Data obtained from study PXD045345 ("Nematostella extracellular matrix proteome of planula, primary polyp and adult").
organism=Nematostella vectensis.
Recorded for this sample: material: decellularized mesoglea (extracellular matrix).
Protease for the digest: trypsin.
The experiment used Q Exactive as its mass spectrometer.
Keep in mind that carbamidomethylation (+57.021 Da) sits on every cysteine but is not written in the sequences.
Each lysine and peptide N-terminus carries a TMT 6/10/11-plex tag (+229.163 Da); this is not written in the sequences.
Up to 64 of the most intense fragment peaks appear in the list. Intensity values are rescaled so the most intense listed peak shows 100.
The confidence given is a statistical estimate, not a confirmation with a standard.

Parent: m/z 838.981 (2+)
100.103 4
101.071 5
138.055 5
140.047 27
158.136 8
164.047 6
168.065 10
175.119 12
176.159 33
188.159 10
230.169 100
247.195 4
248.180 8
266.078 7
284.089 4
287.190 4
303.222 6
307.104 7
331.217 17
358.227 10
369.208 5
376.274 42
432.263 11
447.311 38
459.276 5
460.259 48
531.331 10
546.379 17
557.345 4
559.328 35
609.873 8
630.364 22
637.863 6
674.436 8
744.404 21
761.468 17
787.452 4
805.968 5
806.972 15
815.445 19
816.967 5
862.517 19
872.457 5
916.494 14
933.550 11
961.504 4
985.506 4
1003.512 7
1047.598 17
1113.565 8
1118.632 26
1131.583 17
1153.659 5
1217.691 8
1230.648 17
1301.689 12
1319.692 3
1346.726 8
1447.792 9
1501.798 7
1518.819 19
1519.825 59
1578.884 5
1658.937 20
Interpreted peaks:
y1 376.274
y2 447.311
y3 546.379
y4 674.436
y5 761.468
y6 862.517
y7 933.550
y8 1047.598
y9 1118.632
y10 1217.691
b1 331.217
b2 460.259
b3 559.328
b4 630.364
b5 744.404
b6 815.445
b7 916.494
b8 1003.512
b9 1131.583
b10 1230.648
b11 1301.689
b8-H2O 985.506
b9-H2O 1113.565
a1 303.222
a2 432.263
a3 531.331
a6 787.452
immonium Q 101.071
intact tag 230.169
Proposed sequence: TEVANATSQVAK
Reliability: very strong, 99%
Lower-ranked matches: none in contention
Mods: only the fixed ones; Formula: C66[13C]8H127N17[15N]2O24; Calculated mass: 1675.9510 Da; Explained intensity: 62%; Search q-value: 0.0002; Protein match: CAP-Gly domain-containing protein (NEMVEDRAFT_v1g129078, A7SRR5); Taxon: Nematostella vectensis; Neutral mass: 1675.947 Da; Order not fixed by the main ion series: none